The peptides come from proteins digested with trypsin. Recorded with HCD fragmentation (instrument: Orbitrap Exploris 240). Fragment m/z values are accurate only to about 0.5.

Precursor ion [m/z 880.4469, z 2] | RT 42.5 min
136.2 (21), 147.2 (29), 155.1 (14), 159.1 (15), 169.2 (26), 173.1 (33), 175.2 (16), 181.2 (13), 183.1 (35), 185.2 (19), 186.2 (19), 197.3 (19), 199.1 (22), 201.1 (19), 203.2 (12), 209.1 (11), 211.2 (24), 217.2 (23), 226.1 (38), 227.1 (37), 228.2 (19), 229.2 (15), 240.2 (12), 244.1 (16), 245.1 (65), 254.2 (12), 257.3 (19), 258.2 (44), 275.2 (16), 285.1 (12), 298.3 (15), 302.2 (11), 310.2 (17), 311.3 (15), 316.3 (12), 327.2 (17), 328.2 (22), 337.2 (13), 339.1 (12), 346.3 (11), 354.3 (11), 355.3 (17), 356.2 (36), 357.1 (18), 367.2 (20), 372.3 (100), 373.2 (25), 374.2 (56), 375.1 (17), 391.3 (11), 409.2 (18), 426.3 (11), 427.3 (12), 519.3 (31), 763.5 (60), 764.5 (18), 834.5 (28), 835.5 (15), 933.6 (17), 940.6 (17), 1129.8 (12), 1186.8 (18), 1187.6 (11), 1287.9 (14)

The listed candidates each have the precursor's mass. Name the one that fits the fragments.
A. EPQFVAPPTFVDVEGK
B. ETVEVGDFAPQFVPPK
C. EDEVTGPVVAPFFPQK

C, i.e. EDEVTGPVVAPFFPQK. How many b and y ions match? 3 for A, 2 for B and 12 for C.

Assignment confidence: confident
Fragment assignments:
* 147.2 = y1
* 217.2 = a2
* 245.1 = b2
* 257.3 = y2-H2O
* 258.2 = y2-NH3
* 275.2 = y2
* 346.3 = a3
* 354.3 = y3-H2O
* 355.3 = y3-NH3
* 356.2 = b3-H2O
* 372.3 = y3
* 373.2 = y3 isotope
* 374.2 = b3
* 375.1 = b3 isotope
* 519.3 = y4
* 763.5 = y6
* 764.5 = y6 isotope
* 834.5 = y7
* 835.5 = y7 isotope
* 933.6 = y8
* 1129.8 = y10
* 1186.8 = y11
* 1187.6 = y11 isotope
* 1287.9 = y12